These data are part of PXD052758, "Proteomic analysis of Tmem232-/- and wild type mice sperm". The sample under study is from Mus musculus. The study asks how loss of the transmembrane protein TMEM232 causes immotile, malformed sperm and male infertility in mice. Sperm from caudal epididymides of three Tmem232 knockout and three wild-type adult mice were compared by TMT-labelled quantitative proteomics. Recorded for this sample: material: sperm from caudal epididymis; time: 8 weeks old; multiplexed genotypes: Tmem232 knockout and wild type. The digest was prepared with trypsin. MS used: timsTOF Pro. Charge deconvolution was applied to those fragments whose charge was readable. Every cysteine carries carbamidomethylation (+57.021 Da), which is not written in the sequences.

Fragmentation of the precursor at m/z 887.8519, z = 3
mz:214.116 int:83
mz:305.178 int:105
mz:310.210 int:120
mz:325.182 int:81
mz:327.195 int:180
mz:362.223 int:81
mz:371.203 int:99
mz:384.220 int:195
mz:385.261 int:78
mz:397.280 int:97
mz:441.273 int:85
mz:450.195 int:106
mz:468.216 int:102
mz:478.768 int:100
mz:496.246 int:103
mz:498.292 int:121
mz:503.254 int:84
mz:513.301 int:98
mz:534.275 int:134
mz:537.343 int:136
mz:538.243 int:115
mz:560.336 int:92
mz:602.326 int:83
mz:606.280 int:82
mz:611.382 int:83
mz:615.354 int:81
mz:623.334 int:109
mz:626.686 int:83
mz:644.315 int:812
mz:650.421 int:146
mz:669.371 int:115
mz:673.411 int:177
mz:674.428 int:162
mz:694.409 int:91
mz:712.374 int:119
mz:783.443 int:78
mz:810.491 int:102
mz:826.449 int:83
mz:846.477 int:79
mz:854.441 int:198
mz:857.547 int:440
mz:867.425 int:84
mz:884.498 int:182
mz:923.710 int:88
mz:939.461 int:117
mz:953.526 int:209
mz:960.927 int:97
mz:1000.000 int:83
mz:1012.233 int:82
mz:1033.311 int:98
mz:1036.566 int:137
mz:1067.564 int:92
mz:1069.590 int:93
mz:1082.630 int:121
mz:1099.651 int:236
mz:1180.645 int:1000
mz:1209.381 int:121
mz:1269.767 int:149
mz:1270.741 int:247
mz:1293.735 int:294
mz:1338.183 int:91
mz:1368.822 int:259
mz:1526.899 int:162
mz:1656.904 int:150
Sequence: KCGGIQPLVNLLVGINQALLVNVTK
Confidence: high, 90%
Modified residues: only the fixed ones; Elemental formula: C119H209N33O33S; Monoisotopic mass: 2660.5411 Da; Matched intensity: 47%; Bond coverage: 11 of 24; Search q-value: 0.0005; Protein: Outer dynein arm-docking complex subunit 2 (Odad2, B2RY50); Species: Mus musculus; Neutral mass: 2660.534 Da; Residues whose order the peaks leave open: K1-Q6, P7-L8, G14-I15, N16-Q17, A18-L19, V21-K25
Assignments:
| m/z | ion |
|---|---|
| 310.21 | internal PLV |
| 397.28 | internal ALLV |
| 537.34 | internal PLVNL |
| 560.34 | y5+ |
| 644.32 | b6+ |
| 650.42 | internal PLVNLL |
| 673.41 | y6+ |
| 854.44 | b8+ |
| 857.55 | y8+ |
| 953.53 | b9+ |
| 1067.56 | b10+ |
| 1082.63 | y10-NH3+ |
| 1099.65 | y10+ |
| 1180.65 | b11+ |
| 1269.77 | y12+ |
| 1293.74 | b12+ |
| 1368.82 | y13+ |